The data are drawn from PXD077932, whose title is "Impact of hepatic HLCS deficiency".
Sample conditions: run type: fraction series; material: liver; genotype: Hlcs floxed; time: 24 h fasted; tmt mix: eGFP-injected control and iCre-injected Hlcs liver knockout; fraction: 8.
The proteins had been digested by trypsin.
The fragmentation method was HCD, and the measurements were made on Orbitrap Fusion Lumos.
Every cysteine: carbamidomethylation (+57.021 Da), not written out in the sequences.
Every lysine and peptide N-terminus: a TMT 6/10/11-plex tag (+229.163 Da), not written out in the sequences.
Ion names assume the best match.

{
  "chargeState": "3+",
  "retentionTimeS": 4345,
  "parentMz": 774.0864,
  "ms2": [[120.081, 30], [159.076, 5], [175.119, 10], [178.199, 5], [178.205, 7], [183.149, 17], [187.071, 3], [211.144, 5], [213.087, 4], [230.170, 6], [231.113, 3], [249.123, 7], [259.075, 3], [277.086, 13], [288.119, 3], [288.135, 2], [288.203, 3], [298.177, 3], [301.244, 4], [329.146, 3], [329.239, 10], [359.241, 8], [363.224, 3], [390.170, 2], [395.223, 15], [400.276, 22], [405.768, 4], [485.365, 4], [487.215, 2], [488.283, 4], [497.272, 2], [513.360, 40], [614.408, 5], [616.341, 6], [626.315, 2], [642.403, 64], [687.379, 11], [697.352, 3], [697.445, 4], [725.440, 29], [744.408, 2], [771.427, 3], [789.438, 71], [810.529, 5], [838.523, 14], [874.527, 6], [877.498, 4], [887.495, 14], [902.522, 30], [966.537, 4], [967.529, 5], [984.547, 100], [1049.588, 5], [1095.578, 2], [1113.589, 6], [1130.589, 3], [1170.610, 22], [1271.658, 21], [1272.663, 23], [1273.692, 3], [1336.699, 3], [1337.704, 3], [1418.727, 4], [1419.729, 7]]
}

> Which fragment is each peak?
175.12 -> y(1) +R, 288.20 -> y(2) +L, 359.24 -> y(3) +A, 488.28 -> y(4) +E, 616.34 -> y(5) +Q, 687.38 -> y(6) +A, 887.50 -> y(8) +IS, 984.55 -> y(9) +P, 1113.59 -> y(10) +E, 1170.61 -> y(11) +G, 1271.66 -> y(12) +T, 1418.73 -> y(13) +F, 329.24 -> b(1) +V, 400.28 -> b(2) +A, 513.36 -> b(3) +L, 642.40 -> b(4) +E, 789.44 -> b(5) +M[Oxidation], 902.52 -> b(6) +L, 1049.59 -> b(7) +F, 1336.70 -> b(10) +TGE, 966.54 -> y(9)-H2O, 967.53 -> y(9)-NH3, 1095.58 -> y(10)-H2O, 725.44 -> b(5)-CH4SO, 771.43 -> b(5)-H2O, 838.52 -> b(6)-CH4SO, 301.24 -> a(1), 485.37 -> a(3), 614.41 -> a(4), 874.53 -> a(6), 159.08 -> int TG, 183.15 -> int PI-CO, 187.07 -> int GE, 211.14 -> int PI, 231.11 -> int FT-H2O, 249.12 -> int FT, 259.08 -> int EM[Oxidation]-H2O, 277.09 -> int EM[Oxidation], 288.12 -> int TGE, 298.18 -> int PIS, 329.15 -> int AQE, 390.17 -> int LEM[Oxidation], 497.27 -> int PISAQ, 626.32 -> int PISAQE, 120.08 -> F immonium, 230.17 -> intact tag, 1272.66 -> y(12) iso1, 1337.70 -> b(10) iso1

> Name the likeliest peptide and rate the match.
#1 VALEM[Oxidation]LFTGEPISAQEALR [99%]

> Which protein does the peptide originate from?
Enoyl-CoA hydratase domain-containing protein 3, mitochondrial (Echdc3, Q9D7J9), residues 198 to 216.